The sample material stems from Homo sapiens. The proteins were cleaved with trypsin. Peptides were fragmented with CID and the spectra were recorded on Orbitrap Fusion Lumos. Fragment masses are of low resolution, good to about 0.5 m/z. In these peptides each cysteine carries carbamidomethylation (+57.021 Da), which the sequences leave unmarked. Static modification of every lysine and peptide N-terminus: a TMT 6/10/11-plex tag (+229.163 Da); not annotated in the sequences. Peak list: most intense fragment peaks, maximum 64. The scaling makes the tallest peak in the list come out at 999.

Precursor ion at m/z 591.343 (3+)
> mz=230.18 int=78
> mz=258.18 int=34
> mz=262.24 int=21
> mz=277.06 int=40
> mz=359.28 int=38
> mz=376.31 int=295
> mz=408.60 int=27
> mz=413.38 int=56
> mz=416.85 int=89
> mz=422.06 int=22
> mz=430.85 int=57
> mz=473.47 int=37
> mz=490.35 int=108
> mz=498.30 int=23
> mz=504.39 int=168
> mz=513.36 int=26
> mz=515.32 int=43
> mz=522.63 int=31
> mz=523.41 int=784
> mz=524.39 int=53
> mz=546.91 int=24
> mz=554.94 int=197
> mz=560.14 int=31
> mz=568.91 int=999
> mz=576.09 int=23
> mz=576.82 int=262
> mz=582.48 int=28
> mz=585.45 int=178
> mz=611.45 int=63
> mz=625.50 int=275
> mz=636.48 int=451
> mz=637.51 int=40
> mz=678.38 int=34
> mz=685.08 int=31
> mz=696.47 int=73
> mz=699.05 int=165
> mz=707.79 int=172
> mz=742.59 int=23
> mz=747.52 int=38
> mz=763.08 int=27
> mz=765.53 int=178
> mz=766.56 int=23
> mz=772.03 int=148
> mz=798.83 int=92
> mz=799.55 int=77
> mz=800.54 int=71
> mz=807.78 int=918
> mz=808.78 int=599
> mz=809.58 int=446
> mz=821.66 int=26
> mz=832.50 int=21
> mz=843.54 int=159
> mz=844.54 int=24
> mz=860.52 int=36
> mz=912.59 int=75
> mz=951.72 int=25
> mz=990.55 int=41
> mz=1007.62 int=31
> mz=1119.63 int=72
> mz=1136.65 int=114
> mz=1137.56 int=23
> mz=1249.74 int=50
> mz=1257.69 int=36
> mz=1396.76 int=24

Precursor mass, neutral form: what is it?
M = (m/z − 1.00728) × 3 = 1771.007 Da.

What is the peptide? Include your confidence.
ERPTFFEIFK
Match confidence: 99%
Competing matches: none

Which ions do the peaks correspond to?
258.18: b2^2
262.24: y2^2
376.31: y1
430.85: b5^2
498.30: b2-NH3
504.39: b6^2
515.32: b2
523.41: y2
524.39: y2 13C
568.91: b7^2
585.45: parent-H2O^3
625.50: b8^2
636.48: y3
637.51: y3 13C
696.47: b4-NH3
699.05: b9^2
707.79: y9^2
747.52: y4-H2O
765.53: y4
766.56: y4 13C
843.54: b5-NH3
844.54: b5-NH3 13C
860.52: b5
912.59: y5
990.55: b6-NH3
1007.62: b6
1119.63: b7-NH3
1136.65: b7
1137.56: b7 13C
1249.74: b8
1257.69: y8
1396.76: b9

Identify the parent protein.
Breast cancer type 2 susceptibility protein (BRCA2, P51587), residues 7 to 16.

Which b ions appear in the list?
b2, b5, b6, b7, b8 and b9.